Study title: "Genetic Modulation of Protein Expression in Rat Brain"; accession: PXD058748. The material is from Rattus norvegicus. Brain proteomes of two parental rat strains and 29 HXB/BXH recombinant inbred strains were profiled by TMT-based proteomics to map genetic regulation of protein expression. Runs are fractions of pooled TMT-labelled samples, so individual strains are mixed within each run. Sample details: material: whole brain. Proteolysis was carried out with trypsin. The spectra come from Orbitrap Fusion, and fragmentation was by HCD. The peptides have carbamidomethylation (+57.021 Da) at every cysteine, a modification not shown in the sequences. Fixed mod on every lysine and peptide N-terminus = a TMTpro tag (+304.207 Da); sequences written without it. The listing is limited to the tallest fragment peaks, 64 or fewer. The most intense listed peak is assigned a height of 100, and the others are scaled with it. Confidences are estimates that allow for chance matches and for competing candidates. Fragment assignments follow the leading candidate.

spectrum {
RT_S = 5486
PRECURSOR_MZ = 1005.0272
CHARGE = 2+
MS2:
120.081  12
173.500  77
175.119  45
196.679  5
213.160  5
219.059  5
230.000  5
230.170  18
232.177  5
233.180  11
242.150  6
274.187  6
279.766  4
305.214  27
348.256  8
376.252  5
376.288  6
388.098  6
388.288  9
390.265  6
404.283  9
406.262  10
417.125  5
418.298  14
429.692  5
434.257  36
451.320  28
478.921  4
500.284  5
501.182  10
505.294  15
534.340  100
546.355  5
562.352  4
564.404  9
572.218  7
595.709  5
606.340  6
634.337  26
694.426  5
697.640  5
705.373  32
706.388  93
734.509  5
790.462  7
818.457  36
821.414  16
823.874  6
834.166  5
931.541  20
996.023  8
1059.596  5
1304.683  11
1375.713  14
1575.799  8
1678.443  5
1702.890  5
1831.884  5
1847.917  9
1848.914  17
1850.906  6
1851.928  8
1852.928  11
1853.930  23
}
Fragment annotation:
y_1	175.12
y_2	274.19
y_4	534.34
y_6	706.39
y_7	821.41
y_11	1304.68
y_12	1375.71
y_14	1575.80
b_1	434.26
b_2	505.29
b_3	634.34
b_4	705.37
b_5	818.46
b_6	931.54
b_7	1059.60
a_1	406.26
a_3	606.34
a_5	790.46
precursor-H2O++	996.02
int. LV	213.16
int. LQ	242.15
int. EDGD	417.13
imm F	120.08
cleaved tag	305.21
Interpretation: EAEALLQEDGDFLVR [99%]
Precursor mass error: -2.0 ppm; Intensity explained: 59%; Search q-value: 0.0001; Source protein: SHC-transforming protein 3 (Shc3, O70143); Precursor neutral mass: 2008.040 Da; Residues whose order the peaks leave open: G10-D11, F12-L13